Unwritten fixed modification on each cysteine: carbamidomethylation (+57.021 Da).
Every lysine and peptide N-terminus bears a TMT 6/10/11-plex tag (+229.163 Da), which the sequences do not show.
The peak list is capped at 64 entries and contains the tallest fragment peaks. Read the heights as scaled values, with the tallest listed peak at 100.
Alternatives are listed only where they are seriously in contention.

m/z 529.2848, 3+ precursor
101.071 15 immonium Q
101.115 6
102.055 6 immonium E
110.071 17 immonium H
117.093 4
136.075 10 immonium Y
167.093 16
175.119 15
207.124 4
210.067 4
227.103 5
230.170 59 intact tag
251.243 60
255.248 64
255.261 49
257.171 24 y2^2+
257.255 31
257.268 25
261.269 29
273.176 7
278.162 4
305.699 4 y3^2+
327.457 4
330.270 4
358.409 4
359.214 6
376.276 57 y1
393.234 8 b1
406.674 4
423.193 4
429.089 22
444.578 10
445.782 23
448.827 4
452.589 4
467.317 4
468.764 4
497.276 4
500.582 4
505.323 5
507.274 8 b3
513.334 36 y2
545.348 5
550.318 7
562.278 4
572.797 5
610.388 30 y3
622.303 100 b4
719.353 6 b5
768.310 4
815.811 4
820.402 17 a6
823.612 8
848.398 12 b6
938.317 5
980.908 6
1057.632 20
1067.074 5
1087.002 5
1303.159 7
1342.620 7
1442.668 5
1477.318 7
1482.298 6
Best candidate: YGGDPEQPHK
Reliability: 0.99
Elemental formula: C65[13C]8H110N16[15N]2O21
Backbone bonds with an ion: 8 of 9
From protein: Large ribosomal subunit protein uL30m (A0A3Q2EC72)
Protein positions: 55-64
Neutral mass: 1584.833 Da

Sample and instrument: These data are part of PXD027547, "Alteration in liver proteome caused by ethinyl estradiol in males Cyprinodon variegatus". The sample material stems from Cyprinodon variegatus. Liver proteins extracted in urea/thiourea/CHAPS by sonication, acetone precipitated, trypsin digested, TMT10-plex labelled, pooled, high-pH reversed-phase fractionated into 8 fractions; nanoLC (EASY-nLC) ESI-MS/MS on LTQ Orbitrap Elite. The sample: run type: fraction series; material: liver; sex: male; TMT mix: 5 ethinyl estradiol 100 ng/L pools and 5 solvent control (DMSO) pools; time: 7 days exposure. The digest was prepared with trypsin. MS instrument: LTQ Orbitrap Elite.